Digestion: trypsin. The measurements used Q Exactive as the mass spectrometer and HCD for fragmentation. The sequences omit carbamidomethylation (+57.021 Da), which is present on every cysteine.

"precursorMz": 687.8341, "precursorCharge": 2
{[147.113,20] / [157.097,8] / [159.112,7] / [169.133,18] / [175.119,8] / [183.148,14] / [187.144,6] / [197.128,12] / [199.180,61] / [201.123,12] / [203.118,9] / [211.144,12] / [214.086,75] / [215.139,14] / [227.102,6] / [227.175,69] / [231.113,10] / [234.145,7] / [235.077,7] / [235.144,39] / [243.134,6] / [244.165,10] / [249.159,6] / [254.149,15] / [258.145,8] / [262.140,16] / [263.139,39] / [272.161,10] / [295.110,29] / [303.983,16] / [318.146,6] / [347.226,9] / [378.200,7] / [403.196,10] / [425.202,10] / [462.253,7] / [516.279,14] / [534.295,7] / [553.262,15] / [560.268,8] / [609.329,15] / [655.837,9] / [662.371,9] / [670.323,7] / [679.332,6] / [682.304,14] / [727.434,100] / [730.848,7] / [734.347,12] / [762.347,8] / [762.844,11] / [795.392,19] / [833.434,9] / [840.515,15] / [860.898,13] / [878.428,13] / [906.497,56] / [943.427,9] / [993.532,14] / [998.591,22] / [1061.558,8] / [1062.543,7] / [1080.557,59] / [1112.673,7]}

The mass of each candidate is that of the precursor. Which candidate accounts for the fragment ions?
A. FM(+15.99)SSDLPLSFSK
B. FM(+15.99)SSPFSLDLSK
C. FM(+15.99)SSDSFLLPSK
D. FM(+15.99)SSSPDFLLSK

B. The counts of b and y ions that match are 6 for A, 9 for B, 6 for C and 7 for D.

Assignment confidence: high, 99%
Annotation: 147.113 -> y1, 234.145 -> y2, 347.226 -> y3, 462.253 -> y4, 662.371 -> y6, 906.497 -> y8, 993.532 -> y9, 1080.557 -> y10, 295.110 -> b2, 1062.543 -> y10-18, 231.113 -> b2-64, 318.146 -> b3-64, 655.837 -> p-64^2, 560.268 -> PFSLD internal
Probable co-eluting peptide: LILPVGPAGGNQM(+15.99)LEQYDK, charge 3, m/z 687.02; its peaks: 227.175 -> b2, 262.140 -> y2, 425.202 -> y3, 553.262 -> y4, 682.304 -> y5, 795.392 -> y6